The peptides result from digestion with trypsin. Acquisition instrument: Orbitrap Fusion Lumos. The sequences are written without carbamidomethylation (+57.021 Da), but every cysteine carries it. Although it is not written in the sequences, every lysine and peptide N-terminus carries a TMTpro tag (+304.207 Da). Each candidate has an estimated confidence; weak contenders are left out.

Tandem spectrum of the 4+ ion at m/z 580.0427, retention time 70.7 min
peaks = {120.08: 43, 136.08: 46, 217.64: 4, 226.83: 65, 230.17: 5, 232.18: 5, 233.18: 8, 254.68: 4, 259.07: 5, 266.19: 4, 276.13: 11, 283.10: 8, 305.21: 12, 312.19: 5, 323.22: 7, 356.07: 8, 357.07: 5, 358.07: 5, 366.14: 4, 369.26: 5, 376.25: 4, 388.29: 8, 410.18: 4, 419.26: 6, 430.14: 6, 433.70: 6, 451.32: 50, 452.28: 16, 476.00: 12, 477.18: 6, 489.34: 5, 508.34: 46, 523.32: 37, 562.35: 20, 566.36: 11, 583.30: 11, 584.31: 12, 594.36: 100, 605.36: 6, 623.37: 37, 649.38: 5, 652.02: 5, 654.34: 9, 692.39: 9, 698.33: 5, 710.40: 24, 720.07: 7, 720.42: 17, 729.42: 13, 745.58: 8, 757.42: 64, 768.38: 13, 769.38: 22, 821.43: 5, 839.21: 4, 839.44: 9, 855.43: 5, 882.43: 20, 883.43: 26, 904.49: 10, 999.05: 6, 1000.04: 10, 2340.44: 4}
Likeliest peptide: FAAYFQQGNM[Oxidation]ESN[Deamidated]GK
Confidence: very strong, 99%
Modified residues: oxidation on M10 and deamidation on N13; Chemical formula: C90[13C]14H155N21[15N]4O32S; Monoisotopic mass: 2316.1342 Da; Error: +3.2 ppm; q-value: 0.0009; Precursor neutral mass: 2316.142 Da
Assignments:
594.36  b3
757.42  b4
451.32  y1
136.08  immonium Y
508.34  y2
120.08  immonium F
623.37  y3
523.32  b2
710.40  y4
452.28  b1
729.42  a4
305.21  intact tag
276.13  internal-FQ
566.36  a3
904.49  b5
839.44  y5
692.39  y4-H2O
605.36  y3-H2O
312.19  y3 2+
698.33  y10-H2O 2+
821.43  y5-H2O
254.68  y2 2+